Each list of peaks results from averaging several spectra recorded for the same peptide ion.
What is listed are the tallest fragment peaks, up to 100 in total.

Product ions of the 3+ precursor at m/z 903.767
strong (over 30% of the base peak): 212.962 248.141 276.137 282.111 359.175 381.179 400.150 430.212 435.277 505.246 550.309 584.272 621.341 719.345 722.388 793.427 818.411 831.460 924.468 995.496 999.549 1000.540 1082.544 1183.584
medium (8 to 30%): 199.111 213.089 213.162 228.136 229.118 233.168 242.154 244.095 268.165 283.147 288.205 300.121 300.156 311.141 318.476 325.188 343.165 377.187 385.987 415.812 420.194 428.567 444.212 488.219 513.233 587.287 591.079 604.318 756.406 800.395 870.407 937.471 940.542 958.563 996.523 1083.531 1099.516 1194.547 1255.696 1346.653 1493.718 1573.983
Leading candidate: (+57.02)-FATAGVDVPDSVFYTSAMATADFLR
Match confidence: firm
PTMs: carbamidomethylation on the N-terminus | Residues the ladder does not order: F1-A2, A4-G5, P9-V12, L24-R25
Assignments: {"213.089": "int PD", "228.136": "int AGV", "248.141": "a2", "276.137": "b2", "282.111": "int PDS-H2O", "283.147": "int FY-CO", "288.205": "y2", "300.121": "int PDS", "311.141": "int FY", "343.165": "int AGVD", "359.175": "b3-H2O", "377.187": "b3", "430.212": "b4-H2O", "435.277": "y3", "505.246": "b5", "550.309": "y4", "604.318": "b6", "621.341": "y5", "719.345": "b7", "722.388": "y6", "793.427": "y7", "800.395": "b8-H2O", "818.411": "b8", "924.468": "y8", "995.496": "y9", "1082.544": "y10", "1083.531": "y10 isotope", "1099.516": "b11-H2O", "1183.584": "y11", "1346.653": "y12", "1493.718": "y13"}

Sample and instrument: organism=Escherichia coli. Ions fragmented via HCD.